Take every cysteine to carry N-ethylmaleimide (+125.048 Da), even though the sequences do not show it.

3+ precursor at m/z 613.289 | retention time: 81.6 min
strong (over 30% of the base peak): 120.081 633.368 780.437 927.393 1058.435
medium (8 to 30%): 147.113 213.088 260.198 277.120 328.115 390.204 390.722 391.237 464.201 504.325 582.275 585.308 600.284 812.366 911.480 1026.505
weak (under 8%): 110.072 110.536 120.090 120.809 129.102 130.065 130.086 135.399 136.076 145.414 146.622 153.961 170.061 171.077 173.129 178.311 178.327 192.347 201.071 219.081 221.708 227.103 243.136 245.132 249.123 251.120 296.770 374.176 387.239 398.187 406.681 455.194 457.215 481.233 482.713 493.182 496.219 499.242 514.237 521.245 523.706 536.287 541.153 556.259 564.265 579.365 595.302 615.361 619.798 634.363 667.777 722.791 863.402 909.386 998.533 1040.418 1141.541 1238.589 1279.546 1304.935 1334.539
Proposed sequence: M[+15.9949]LHTTPDDMFELMLK (very strong)
PTMs: oxidation on M1; Formula: C80H128N18O25S3; Calculated mass: 1836.8460 Da; Share of listed intensity explained: 81%; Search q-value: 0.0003; Measured neutral mass: 1836.845 Da; Order not shown by the fragments: M1-H3
Fragment ions: 110.07: imm H, 120.08: imm F, 129.10: y1-H2O, 130.09: y1-NH3, 147.11: y1, 213.09: int PD, 243.14: int EL, 245.13: int LM, 249.12: int FE-CO, 260.20: y2, 277.12: int FE, 328.12: int PDD, 374.18: int ELM, 390.20: int FEL, 390.72: y6++, 391.24: y3, 398.19: b3, 455.19: b8-H2O++, 464.20: b8++, 499.24: b4, 504.33: y4, 521.25: int MFEL, 536.29: b5-CH4SO, 582.28: b5-H2O, 600.28: b5, 615.36: y5-H2O, 619.80: y10++, 633.37: y5, 667.78: b11++, 780.44: y6, 812.37: b7, 909.39: b8-H2O, 911.48: y7, 927.39: b8, 1026.51: y8, 1040.42: b9-H2O, 1058.44: b9, 1141.54: y9, 1238.59: y10, 1334.54: b11

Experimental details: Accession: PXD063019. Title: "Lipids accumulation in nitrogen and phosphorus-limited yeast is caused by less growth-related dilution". Species listed for the study: Yarrowia lipolytica and Rhodotorula toruloides. The sample: strain: IFO0880; material: cells; method: label-free data-dependent acquisition, Orbitrap Fusion Lumos. Protein cleavage by trypsin. Fragment ions were generated by HCD.